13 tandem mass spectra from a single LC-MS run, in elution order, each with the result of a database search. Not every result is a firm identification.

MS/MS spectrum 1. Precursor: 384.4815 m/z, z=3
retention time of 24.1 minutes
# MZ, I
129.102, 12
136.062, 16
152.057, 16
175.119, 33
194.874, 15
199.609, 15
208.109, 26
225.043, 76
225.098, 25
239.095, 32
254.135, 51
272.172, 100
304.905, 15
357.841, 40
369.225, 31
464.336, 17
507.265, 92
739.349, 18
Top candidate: HSC[Carbamidomethyl]SGSS[Phospho]PPR - 50% / HSC[Carbamidomethyl]SGS[Phospho]SPPR - 20% / HSC[Carbamidomethyl]S[Phospho]GSSPPR - 15%
Too few site-determining ions to place the modification firmly.
Source protein: Serine/arginine repetitive matrix protein 2 (SRRM2, Q9UQ35); Species: Homo sapiens
Identified fragments for the leading candidate: 175.119 = y(1), 272.172 = y(2), 369.225 = y(3), 225.098 = b(2)

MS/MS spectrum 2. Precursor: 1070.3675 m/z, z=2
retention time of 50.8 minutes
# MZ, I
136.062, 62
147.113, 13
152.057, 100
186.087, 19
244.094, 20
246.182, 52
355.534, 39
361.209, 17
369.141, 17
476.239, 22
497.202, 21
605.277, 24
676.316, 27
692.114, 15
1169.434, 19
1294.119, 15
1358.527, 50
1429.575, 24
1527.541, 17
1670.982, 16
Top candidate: EAANEAGDS[Phospho]S[Phospho]QDEAEDDVK - 90%
Monoisotopic mass: 2138.7202 Da; Share of listed intensity explained: 39%; Backbone bonds with an ion: 6 of 18; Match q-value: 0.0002; Source protein: DNA-directed RNA polymerase III subunit RPC5 (POLR3E, Q9NVU0); Species: Homo sapiens; Residues the ladder does not order: E1-E13
Identified fragments: 147.113 = y(1), 246.182 = y(2), 361.209 = y(3), 476.239 = y(4), 605.277 = y(5), 676.316 = y(6), 1527.541 = y(14)-H3PO4, 369.141 = b(4)-NH3, 497.202 = b(5)-H2O, 244.094 = internal-AGD

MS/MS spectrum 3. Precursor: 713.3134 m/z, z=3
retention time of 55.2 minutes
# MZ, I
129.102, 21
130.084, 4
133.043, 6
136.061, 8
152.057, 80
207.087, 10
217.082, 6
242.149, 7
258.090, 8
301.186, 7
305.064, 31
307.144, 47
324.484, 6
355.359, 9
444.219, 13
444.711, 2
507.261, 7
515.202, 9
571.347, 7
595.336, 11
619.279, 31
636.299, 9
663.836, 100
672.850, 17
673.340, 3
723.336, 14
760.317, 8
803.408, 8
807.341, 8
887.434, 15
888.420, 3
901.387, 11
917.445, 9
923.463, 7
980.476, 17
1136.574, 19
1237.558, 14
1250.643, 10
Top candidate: HS[Phospho]PIKEEPC[Carbamidomethyl]GSLSETVC[Carbamidomethyl]K - 99%
Monoisotopic mass: 2136.9221 Da; Share of listed intensity explained: 44%; Backbone bonds with an ion: 9 of 17; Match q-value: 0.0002; Source protein: Male-specific lethal 1 homolog (MSL1, Q68DK7); Species: Homo sapiens; Residues the ladder does not order: H1-S2, P3-I4, K5-E7, P8-C9, S11-L12, T15-V16, C17-K18
Identified fragments: 307.144 = y(2), 507.261 = y(4), 636.299 = y(5), 723.336 = y(6), 923.463 = y(8), 980.476 = y(9), 1237.558 = y(11), 619.279 = y(11)++, 917.445 = y(16)++, 305.064 = b(2), 515.202 = b(4), 901.387 = b(7), 129.102 = y(1)-H2O, 130.084 = y(1)-NH3, 207.087 = b(2)-H3PO4, 803.408 = b(7)-H3PO4, 807.341 = b(14)-H2O++, 133.043 = C(cam) immonium

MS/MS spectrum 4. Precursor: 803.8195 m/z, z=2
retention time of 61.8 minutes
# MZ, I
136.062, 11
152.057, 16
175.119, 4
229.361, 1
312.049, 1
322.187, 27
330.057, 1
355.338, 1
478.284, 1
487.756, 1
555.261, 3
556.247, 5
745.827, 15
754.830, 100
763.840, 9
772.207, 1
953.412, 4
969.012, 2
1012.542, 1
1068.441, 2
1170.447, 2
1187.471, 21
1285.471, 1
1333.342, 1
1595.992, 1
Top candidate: RSQS[Phospho]DC[Carbamidomethyl]GELGDFR - 50% / RS[Phospho]QSDC[Carbamidomethyl]GELGDFR - 40%
Too few site-determining ions to place the modification firmly.
Source protein: CapZ-interacting protein (RCSD1, Q6JBY9); Species: Homo sapiens
Identified fragments for the leading candidate: 175.119 = y(1), 322.187 = y(2), 953.412 = y(8), 1068.441 = y(9), 556.247 = b(5)-H3PO4, 1187.471 = b(11)-H3PO4, 754.830 = p-H3PO4++

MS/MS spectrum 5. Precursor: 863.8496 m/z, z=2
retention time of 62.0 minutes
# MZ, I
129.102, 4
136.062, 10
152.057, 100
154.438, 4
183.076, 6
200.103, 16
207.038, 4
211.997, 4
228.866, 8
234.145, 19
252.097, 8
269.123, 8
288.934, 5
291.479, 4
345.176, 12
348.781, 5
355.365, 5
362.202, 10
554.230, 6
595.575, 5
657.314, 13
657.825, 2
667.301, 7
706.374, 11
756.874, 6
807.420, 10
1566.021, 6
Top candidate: AQS[Phospho]TDS[Phospho]LGTSGSLQSK - 60% / AQST[Phospho]DS[Phospho]LGTSGSLQSK - 15% / AQS[Phospho]T[Phospho]DSLGTSGSLQSK - 10%
Too few site-determining ions to place the modification firmly.
Source protein: Rab GTPase-binding effector protein 1 (RABEP1, Q15276); Species: Homo sapiens
Identified fragments for the leading candidate: 234.145 = y(2), 362.202 = y(3), 706.374 = y(7), 807.420 = y(8), 200.103 = b(2), 129.102 = y(1)-H2O, 345.176 = y(3)-NH3, 183.076 = b(2)-NH3, 269.123 = b(3)-H3PO4

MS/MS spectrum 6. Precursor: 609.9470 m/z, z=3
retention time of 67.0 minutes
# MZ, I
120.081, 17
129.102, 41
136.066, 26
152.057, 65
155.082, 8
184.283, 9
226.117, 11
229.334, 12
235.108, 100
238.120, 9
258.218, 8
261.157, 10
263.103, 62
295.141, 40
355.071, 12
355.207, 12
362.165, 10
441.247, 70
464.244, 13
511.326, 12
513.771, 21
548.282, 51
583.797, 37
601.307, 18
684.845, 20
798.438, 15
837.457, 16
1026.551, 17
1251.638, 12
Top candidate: DFVTTAS[Phospho]PSLQHTTSR - 90%
Monoisotopic mass: 1826.8200 Da; Share of listed intensity explained: 49%; Backbone bonds with an ion: 5 of 15; Source protein: Protein hinderin (KIAA1328, Q86T90); Species: Homo sapiens; Residues the ladder does not order: D1-F2, T4-S7, P8-Q11, T13-R16
Identified fragments: 464.244 = y(4), 601.307 = y(5), 1026.551 = y(9), 513.771 = y(9)++, 263.103 = b(2), 362.165 = b(3), 548.282 = y(10)-H3PO4++, 583.797 = y(11)-H3PO4++, 684.845 = y(13)-H3PO4++, 235.108 = a(2), 120.081 = F immonium

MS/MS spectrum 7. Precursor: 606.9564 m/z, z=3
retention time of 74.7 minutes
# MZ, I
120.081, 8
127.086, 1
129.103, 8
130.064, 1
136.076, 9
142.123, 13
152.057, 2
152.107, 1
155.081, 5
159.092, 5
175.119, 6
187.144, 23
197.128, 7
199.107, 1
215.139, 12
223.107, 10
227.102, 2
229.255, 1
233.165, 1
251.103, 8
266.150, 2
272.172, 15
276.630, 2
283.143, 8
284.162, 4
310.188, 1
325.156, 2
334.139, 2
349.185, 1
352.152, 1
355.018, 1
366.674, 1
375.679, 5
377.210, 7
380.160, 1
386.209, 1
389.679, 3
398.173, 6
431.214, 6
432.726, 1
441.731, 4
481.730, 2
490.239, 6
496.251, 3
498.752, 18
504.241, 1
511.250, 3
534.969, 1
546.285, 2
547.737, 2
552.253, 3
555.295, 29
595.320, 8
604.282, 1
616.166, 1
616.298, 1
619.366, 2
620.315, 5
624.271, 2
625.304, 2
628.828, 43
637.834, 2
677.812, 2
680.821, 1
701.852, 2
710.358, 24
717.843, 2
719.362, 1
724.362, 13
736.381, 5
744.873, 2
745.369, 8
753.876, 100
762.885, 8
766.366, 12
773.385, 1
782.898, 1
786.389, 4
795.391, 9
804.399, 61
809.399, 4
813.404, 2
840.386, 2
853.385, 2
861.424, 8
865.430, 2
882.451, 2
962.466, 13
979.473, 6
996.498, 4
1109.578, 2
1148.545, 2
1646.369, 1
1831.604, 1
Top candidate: ITSYFLNEGS[Phospho]QARPR - 99%
Monoisotopic mass: 1817.8462 Da; Share of listed intensity explained: 65%; Backbone bonds with an ion: 7 of 14; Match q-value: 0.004; Source protein: Ribonuclease H2 subunit A (RNASEH2A, O75792); Species: Homo sapiens; Residues the ladder does not order: S3-Y4, N7-R13
Identified fragments: 175.119 = y(1), 272.172 = y(2), 547.737 = y(9)++, 604.282 = y(10)++, 677.812 = y(11)++, 853.385 = y(14)++, 215.139 = b(2), 377.210 = y(7)-H3PO4++, 882.451 = y(8)-H3PO4, 441.731 = y(8)-H3PO4++, 996.498 = y(9)-H3PO4, 498.752 = y(9)-H3PO4++, 1109.578 = y(10)-H3PO4, 555.295 = y(10)-H3PO4++, 628.828 = y(11)-H3PO4++, 710.358 = y(12)-H3PO4++, 753.876 = y(13)-H3PO4++, 804.399 = y(14)-H3PO4++, 197.128 = b(2)-H2O, 284.162 = b(3)-H2O, 187.144 = a(2), 223.107 = internal-SY-CO, 251.103 = internal-SY, 334.139 = internal-TSY-H2O, 352.152 = internal-TSY, 380.160 = internal-SYF-H2O, 398.173 = internal-SYF, 504.241 = internal-FLNE, 120.081 = F immonium, 136.076 = Y immonium

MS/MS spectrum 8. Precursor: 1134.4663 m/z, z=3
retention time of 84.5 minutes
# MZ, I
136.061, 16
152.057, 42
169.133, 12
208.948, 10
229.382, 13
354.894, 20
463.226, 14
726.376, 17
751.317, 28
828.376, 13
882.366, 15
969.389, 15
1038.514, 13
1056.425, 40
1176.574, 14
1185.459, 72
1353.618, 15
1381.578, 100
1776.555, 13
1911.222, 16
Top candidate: VSNQDSKS[Phospho]PLGFYC[Carbamidomethyl]DQNPVESSMC[Carbamidomethyl]QSNSR - 60% / VSNQDS[Phospho]KSPLGFYC[Carbamidomethyl]DQNPVESSMC[Carbamidomethyl]QSNSR - 15% / VS[Phospho]NQDSKSPLGFYC[Carbamidomethyl]DQNPVESSMC[Carbamidomethyl]QSNSR - 15%
Too few site-determining ions to place the modification firmly.
Source protein: Nuclear receptor coactivator 3 (NCOA3, Q9Y6Q9); Species: Homo sapiens
Identified fragments for the leading candidate: 463.226 = y(4), 751.317 = y(6), 882.366 = y(7), 969.389 = y(8), 1056.425 = y(9), 1185.459 = y(10), 1381.578 = y(12), 828.376 = b(8)-H3PO4, 1038.514 = b(10)-H3PO4

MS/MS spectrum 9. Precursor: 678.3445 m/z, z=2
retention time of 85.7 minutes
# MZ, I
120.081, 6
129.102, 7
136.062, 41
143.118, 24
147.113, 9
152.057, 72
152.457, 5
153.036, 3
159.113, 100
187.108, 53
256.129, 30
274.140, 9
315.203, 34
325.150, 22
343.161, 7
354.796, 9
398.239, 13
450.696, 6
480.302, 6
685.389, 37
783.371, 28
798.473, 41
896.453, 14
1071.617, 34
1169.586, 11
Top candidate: SVSSVLSSLT[Phospho]PAK - 90% / SVSSVLSS[Phospho]LTPAK - 5%
Too few site-determining ions to place the modification firmly.
Monoisotopic mass: 1354.6745 Da; Share of listed intensity explained: 69%; Backbone bonds with an ion: 6 of 12; Source protein: Metastasis-associated protein MTA1 (MTA1, Q13330); Species: Homo sapiens; Residues the ladder does not order: S1-V2, S4-V5, S7-T10, P11-A12
Identified fragments for the leading candidate: 147.113 = y(1), 315.203 = y(3), 783.371 = y(7), 896.453 = y(8), 1169.586 = y(11), 187.108 = b(2), 274.140 = b(3), 129.102 = y(1)-H2O, 398.239 = y(4)-H3PO4, 685.389 = y(7)-H3PO4, 798.473 = y(8)-H3PO4, 1071.617 = y(11)-H3PO4, 256.129 = b(3)-H2O, 343.161 = b(4)-H2O, 159.113 = a(2)

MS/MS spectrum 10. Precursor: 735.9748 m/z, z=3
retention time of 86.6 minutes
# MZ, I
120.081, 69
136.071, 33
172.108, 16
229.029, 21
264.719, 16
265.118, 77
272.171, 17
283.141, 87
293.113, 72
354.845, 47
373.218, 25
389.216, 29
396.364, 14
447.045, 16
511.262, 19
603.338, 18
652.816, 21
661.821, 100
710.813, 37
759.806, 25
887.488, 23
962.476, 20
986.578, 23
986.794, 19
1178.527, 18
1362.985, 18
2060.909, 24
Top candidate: EYIPGQPPLSQS[Phospho]SDSS[Phospho]PTR - 15% / EYIPGQPPLS[Phospho]QSSDSS[Phospho]PTR - 10% / EYIPGQPPLSQSSDS[Phospho]S[Phospho]PTR - 5% / EYIPGQPPLSQSS[Phospho]DSS[Phospho]PTR - 5%
Too few site-determining ions to place the modification firmly.
Identified fragments for the leading candidate: 373.218 = y(3), 759.806 = y(13)++, 293.113 = b(2), 710.813 = y(13)-H3PO4++, 265.118 = a(2), 283.141 = internal-PGQ

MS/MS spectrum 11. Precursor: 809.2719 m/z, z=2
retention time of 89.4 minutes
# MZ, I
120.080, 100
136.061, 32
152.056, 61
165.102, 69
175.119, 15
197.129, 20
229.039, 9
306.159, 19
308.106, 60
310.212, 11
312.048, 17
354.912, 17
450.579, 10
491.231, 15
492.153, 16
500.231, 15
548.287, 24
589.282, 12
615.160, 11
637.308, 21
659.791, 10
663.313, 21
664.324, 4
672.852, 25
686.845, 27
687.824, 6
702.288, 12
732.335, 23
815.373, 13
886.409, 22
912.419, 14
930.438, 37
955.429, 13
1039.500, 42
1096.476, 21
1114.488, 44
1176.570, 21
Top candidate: FC[Carbamidomethyl]DS[Phospho]PTS[Phospho]DLEMR - 95% / FC[Carbamidomethyl]DS[Phospho]PT[Phospho]SDLEMR - 5%
Too few site-determining ions to place the modification firmly.
Monoisotopic mass: 1616.5289 Da; Share of listed intensity explained: 35%; Backbone bonds with an ion: 5 of 11; Source protein: Zinc finger protein 609 (ZNF609, O15014); Species: Homo sapiens; Residues the ladder does not order: F1-C2, D3-S7, L9-E10
Identified fragments for the leading candidate: 175.119 = y(1), 306.159 = y(2), 548.287 = y(4), 663.313 = y(5), 308.106 = b(2), 732.335 = y(6)-H3PO4, 930.438 = y(8)-H3PO4, 492.153 = b(4)-H3PO4, 120.080 = F immonium

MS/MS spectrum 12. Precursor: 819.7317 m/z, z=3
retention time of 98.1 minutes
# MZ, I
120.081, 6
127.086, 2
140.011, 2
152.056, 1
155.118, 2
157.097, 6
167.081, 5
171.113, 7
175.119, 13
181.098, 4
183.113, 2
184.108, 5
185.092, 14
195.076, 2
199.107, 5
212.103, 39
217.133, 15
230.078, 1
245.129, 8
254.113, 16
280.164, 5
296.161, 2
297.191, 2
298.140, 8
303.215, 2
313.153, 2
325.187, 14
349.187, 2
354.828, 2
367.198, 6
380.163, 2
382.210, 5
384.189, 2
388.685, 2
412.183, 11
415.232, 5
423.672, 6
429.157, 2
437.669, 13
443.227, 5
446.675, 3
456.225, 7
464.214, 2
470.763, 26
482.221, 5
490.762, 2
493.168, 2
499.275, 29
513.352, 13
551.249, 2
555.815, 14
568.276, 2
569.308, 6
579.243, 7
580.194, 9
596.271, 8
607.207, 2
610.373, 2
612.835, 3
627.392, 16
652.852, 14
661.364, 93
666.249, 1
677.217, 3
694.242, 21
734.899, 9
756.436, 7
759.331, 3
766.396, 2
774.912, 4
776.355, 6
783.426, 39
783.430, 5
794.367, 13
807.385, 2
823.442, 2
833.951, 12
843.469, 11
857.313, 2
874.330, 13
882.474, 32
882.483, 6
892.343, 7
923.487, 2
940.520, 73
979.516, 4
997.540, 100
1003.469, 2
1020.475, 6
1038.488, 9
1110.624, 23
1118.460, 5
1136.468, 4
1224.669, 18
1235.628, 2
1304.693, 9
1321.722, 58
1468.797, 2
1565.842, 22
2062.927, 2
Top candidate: SPS[Phospho]LDNPTPFPNLGPSENPLKR - 75% / S[Phospho]PSLDNPTPFPNLGPSENPLKR - 25%
Too few site-determining ions to place the modification firmly.
Source protein: Interferon regulatory factor 3 (IRF3, Q14653); Species: Homo sapiens
Identified fragments for the leading candidate: 175.119 = y(1), 303.215 = y(2), 513.352 = y(4), 627.392 = y(5), 756.436 = y(6), 843.469 = y(7), 940.520 = y(8), 470.763 = y(8)++, 997.540 = y(9), 499.275 = y(9)++, 1110.624 = y(10), 555.815 = y(10)++, 1224.669 = y(11), 612.835 = y(11)++, 1321.722 = y(12), 661.364 = y(12)++, 1468.797 = y(13), 734.899 = y(13)++, 1565.842 = y(14), 783.426 = y(14)++, 833.951 = y(15)++, 882.474 = y(16)++, 185.092 = b(2), 694.242 = b(6), 892.343 = b(8), 1136.468 = b(10), 610.373 = y(5)-NH3, 923.487 = y(8)-NH3, 490.762 = y(9)-NH3++, 1304.693 = y(12)-NH3, 652.852 = y(12)-NH3++, 774.912 = y(14)-NH3++, 167.081 = b(2)-H2O, 254.113 = b(3)-H3PO4, 367.198 = b(4)-H3PO4, 482.221 = b(5)-H3PO4, 596.271 = b(6)-H3PO4, 677.217 = b(6)-NH3, 794.367 = b(8)-H3PO4, 874.330 = b(8)-H2O, 1038.488 = b(10)-H3PO4, 1118.460 = b(10)-H2O, 157.097 = a(2), 666.249 = a(6), 171.113 = internal-LG, 181.098 = internal-PT-H2O, 184.108 = internal-NP-CO, 199.107 = internal-PT, 212.103 = internal-NP, 217.133 = internal-PF-CO, 230.078 = internal-DN, 245.129 = internal-PF, 296.161 = internal-PTP, 313.153 = internal-NPT, 325.187 = internal-PNL, 382.210 = internal-PNLG, 443.227 = internal-PTPF, 456.225 = internal-PFPN, 493.168 = internal-PS[Phospho]LD, 569.308 = internal-PFPNL, 120.081 = F immonium

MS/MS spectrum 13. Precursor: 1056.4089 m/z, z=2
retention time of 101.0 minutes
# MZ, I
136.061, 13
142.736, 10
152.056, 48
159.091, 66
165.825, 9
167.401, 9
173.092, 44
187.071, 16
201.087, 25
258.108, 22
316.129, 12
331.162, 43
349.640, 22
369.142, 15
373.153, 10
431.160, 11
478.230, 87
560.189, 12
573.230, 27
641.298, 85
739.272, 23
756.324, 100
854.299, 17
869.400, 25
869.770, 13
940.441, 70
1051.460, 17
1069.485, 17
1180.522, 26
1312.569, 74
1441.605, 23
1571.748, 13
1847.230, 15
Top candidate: AEGEWEDQEALDYFS[Phospho]DK - 99%
Monoisotopic mass: 2110.8045 Da; Share of listed intensity explained: 79%; Backbone bonds with an ion: 5 of 16; Source protein: Bcl-2-associated transcription factor 1 (BCLAF1, Q9NYF8); Species: Homo sapiens; Residues the ladder does not order: A1-E2, E4-W5, E6-L11, Y13-K17
Identified fragments: 739.272 = y(5), 854.299 = y(6), 201.087 = b(2), 258.108 = b(3), 573.230 = b(5), 331.162 = y(3)-H3PO4, 478.230 = y(4)-H3PO4, 641.298 = y(5)-H3PO4, 756.324 = y(6)-H3PO4, 869.400 = y(7)-H3PO4, 940.441 = y(8)-H3PO4, 1069.485 = y(9)-H3PO4, 1312.569 = y(11)-H3PO4, 1441.605 = y(12)-H3PO4, 369.142 = b(4)-H2O, 173.092 = a(2), 187.071 = internal-EG, 316.129 = internal-EW, 373.153 = internal-GEW, 159.091 = W immonium

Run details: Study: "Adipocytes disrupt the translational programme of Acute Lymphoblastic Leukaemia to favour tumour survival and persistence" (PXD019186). Sample origin: Homo sapiens. Protease used: trypsin. Acquisition instrument: Q Exactive.